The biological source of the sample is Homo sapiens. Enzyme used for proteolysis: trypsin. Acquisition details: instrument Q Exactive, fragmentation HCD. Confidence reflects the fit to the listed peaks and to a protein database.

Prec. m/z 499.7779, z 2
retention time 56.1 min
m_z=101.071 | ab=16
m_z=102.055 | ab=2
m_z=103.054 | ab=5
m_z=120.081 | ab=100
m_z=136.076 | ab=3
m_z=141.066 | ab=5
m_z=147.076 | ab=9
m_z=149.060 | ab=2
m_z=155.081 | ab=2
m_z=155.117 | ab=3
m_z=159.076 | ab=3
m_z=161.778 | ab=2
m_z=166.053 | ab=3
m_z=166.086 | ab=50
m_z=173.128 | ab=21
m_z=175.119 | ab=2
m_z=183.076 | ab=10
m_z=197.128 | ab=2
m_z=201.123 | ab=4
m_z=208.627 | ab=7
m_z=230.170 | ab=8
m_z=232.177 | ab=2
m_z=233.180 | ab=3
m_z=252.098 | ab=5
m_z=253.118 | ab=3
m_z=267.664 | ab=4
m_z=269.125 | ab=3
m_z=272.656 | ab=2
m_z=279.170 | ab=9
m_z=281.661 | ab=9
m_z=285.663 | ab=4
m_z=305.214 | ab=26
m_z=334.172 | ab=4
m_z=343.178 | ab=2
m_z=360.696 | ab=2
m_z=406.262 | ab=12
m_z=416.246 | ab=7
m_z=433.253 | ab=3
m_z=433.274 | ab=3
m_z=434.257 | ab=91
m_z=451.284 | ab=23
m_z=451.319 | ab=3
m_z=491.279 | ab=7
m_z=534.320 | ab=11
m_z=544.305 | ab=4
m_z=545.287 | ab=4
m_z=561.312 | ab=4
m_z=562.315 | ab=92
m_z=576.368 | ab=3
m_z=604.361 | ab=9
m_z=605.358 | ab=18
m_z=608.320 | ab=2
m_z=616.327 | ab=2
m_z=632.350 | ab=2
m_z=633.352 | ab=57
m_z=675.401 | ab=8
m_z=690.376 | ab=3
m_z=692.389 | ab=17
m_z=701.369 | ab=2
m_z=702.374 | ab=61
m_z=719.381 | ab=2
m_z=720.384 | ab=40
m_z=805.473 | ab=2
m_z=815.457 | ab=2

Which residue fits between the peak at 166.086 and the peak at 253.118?
The gap amounts to 87.032; the matching residue is serine (S) at residue mass 87.032.

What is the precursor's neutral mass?
Evaluating 2 × (m/z − 1.00728) gives 997.541 Da.

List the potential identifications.
(+304.21)-EGIAASF 98%

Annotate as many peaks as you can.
{"y1": 166.09, "y2": 253.12, "b1": 434.26, "b2": 491.28, "b3": 604.36, "b4": 675.40, "b6-H2O": 815.46, "a1": 406.26, "a3": 576.37, "immonium E": 102.06, "immonium F": 120.08, "cleaved tag": 305.21}

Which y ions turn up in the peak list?
y1 and y2.

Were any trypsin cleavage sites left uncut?
It has none.